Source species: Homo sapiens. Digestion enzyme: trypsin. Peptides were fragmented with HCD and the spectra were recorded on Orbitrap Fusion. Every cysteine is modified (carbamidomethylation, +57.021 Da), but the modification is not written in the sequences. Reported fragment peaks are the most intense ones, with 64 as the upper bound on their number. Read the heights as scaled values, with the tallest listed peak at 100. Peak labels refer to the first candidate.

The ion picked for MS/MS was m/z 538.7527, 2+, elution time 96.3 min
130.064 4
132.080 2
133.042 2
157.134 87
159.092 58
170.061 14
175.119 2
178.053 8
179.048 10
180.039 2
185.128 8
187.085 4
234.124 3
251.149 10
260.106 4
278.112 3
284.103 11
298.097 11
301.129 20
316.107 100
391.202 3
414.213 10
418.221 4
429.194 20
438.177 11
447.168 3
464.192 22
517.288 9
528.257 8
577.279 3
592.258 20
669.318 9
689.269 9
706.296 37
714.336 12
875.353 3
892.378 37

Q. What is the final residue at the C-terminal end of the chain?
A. C (cysteine).

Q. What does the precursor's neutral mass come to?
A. The m/z less the proton mass (1.00728), all multiplied by 2, is 1075.491 Da.

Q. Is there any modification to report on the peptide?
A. Negative.

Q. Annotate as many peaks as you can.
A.
imm. C(cam): 133.042
a2: 157.134
imm. W: 159.092
y1: 179.048
b2: 185.128
internal IH: 251.149
internal NY: 278.112
y2-H2O: 298.097
internal WN: 301.129
y2: 316.107
internal IWN: 414.213
y3: 429.194
y6-NH3++: 438.177
internal WNY: 464.192
internal NYIH: 528.257
internal IWNY: 577.279
y4: 592.258
y5-NH3: 689.269
y5: 706.296
y6-NH3: 875.353
y6: 892.378

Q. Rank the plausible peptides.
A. AIWNYIHC, 99%